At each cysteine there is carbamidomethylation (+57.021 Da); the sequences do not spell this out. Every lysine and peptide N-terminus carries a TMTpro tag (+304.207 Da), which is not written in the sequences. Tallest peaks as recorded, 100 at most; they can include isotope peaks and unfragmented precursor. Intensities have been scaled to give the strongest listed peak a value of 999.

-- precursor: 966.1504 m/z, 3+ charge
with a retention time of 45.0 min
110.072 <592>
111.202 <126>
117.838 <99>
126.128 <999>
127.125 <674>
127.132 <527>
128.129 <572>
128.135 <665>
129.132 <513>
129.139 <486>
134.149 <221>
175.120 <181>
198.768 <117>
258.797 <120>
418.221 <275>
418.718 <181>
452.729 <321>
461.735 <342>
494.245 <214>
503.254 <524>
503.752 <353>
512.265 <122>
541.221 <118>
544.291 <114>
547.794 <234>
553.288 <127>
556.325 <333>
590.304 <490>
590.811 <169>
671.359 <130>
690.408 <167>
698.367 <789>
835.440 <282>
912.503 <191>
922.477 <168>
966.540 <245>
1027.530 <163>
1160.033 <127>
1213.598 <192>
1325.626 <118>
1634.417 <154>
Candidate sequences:
#1 YTEHSTVGLAQQWDQLDQLGM[+15.9949]R [0.90]
Modified residues: oxidation on M21 | Elemental formula: C119[13C]7H195N33[15N]2O41S | Precursor error: +5.1 ppm | Matched intensity: 79% | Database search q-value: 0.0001 | Protein: Spectrin alpha chain, non-erythrocytic 1 (Sptan1, P16546) | Taxon: Mus musculus | Precursor neutral mass: 2895.429 Da | Stretches of unproven order: Y1-E3, V7-G8, L9-M21
Ion assignments:
immonium H	110.072
tag reporter	126.128
tag reporter	127.125
tag reporter	127.132
tag reporter	128.129
tag reporter	128.135
tag reporter	129.132
tag reporter	129.139
tag reporter	134.149
y1	175.120
b4²⁺	418.221
b5-H2O²⁺	452.729
b5²⁺	461.735
b6-H2O²⁺	503.254
b6-H2O²⁺ iso1	503.752
b6²⁺	512.265
y5-CH4SO	556.325
b8²⁺	590.304
b8²⁺ iso1	590.811
b3	698.367
b4	835.440
b5	922.477
y9-CH4SO	1027.530
y10-CH4SO	1213.598

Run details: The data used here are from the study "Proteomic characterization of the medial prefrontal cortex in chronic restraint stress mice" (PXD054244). The biological source of the sample is Mus musculus. Protease used: trypsin. Spectrometer: Orbitrap Fusion Lumos.